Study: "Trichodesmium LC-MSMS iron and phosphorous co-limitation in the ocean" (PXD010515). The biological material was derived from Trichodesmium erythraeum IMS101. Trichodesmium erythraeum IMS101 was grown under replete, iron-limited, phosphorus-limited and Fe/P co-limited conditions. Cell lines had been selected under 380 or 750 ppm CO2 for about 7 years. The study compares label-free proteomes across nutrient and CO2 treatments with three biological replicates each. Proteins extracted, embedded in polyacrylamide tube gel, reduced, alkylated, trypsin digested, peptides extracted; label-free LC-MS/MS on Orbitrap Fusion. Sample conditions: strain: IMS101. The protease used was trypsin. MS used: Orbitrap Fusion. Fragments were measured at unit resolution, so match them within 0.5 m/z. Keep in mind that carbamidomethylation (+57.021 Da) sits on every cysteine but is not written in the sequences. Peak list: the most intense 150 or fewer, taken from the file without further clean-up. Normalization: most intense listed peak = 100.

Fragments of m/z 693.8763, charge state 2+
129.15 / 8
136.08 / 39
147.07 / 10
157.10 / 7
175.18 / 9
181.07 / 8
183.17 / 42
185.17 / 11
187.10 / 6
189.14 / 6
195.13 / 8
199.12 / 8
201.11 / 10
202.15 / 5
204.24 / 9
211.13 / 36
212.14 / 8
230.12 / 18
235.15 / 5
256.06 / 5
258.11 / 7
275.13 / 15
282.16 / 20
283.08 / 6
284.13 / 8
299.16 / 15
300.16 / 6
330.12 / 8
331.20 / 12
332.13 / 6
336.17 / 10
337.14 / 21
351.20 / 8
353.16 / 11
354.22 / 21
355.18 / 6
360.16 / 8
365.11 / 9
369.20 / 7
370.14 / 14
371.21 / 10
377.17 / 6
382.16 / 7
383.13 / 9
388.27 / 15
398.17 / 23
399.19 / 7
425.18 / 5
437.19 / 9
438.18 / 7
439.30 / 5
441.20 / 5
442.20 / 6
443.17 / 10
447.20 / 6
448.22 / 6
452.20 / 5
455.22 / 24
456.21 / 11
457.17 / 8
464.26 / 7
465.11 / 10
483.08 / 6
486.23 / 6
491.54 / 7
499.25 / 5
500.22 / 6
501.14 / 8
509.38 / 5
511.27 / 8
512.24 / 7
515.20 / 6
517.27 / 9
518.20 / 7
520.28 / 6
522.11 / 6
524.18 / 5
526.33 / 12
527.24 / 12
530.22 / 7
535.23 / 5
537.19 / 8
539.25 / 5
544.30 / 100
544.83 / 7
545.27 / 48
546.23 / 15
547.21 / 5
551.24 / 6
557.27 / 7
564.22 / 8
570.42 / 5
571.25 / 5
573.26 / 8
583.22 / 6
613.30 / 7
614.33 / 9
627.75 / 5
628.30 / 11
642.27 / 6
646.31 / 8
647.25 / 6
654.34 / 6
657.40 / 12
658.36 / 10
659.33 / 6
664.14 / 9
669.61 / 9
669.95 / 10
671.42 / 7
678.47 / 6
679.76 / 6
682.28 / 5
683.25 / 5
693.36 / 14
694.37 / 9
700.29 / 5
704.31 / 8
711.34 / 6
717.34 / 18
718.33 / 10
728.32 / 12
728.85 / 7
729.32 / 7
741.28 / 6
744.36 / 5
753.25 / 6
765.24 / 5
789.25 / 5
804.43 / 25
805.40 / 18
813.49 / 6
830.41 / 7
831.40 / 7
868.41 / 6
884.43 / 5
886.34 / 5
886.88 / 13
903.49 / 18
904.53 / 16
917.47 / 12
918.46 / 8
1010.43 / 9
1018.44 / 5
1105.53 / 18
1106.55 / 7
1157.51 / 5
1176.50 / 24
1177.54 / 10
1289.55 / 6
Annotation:
147.07  y1
204.24  y2
275.13  y3
388.27  y4
517.27  y5
646.31  y6
717.34  y7
830.41  y8
917.47  y9
1018.44  y10
1105.53  y11
1176.50  y12
211.13  b2
282.16  b3
369.20  b4
557.27  b6
187.10  y2-17
258.11  y3-17
370.14  y4-18
499.25  y5-18
500.22  y5-17
628.30  y6-18
700.29  y7-17
544.30  y11-18^2
351.20  b4-18
452.20  b5-18
539.25  b6-18
183.17  a2
442.20  a5
718.33  y7 M+1
918.46  y9 M+1
1106.55  y11 M+1
1177.54  y12 M+1
Possible identities:
1. PLASTSIAEEIAGK | 0.99
Mods: none
Formula: C60H103N15O22
Intensity explained: 31%
Bond coverage: 12 of 13
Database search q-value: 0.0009
Protein match: DUF3134 domain-containing protein (Tery_4590, Q10W08)
Taxon: Trichodesmium erythraeum
Precursor neutral mass: 1385.738 Da